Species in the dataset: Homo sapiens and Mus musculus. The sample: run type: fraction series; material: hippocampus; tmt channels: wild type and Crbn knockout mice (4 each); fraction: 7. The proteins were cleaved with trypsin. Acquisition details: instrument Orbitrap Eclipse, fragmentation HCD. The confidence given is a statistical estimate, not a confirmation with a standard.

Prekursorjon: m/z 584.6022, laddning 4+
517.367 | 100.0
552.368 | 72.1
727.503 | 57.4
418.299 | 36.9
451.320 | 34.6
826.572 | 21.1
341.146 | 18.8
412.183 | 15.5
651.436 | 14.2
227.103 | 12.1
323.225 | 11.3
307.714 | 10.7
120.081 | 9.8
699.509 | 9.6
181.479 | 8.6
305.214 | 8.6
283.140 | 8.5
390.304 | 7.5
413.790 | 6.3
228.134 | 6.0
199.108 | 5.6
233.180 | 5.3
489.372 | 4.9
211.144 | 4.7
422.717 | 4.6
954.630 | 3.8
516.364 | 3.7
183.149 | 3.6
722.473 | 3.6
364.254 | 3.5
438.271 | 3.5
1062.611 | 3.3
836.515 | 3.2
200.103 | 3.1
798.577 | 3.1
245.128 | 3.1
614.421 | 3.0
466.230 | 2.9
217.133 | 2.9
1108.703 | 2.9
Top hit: [+304.2071]-LVPLVQATFPENAVTK[+304.2071]
Confidence: 99%
Molecular formula: C96[13C]14H181N21[15N]4O29
Calculated monoisotopic mass: 2334.3808 Da
Precursor error: -0.5 ppm
Cleavages seen: 12 of 15
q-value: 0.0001
Precursor neutral mass: 2334.380 Da
Fragment annotation: 517.367 b2; 552.368 y2; 727.503 b4; 418.299 b1; 451.320 y1; 826.572 b5; 341.146 int PEN; 412.183 int PENA; 651.436 y3; 227.103 int PE; 120.081 imm(F); 699.509 a4; 305.214 cleaved tag; 390.304 a1; 228.134 int VQ; 199.108 int PE-CO; 489.372 a2; 211.144 int PL; 954.630 b6; 183.149 int PL-CO; 722.473 y4; 438.271 int PLVQ; 1062.611 y7; 836.515 y5; 200.103 int QA; 798.577 a5; 245.128 int FP; 614.421 b3; 217.133 int FP-CO; 1108.703 b8-H2O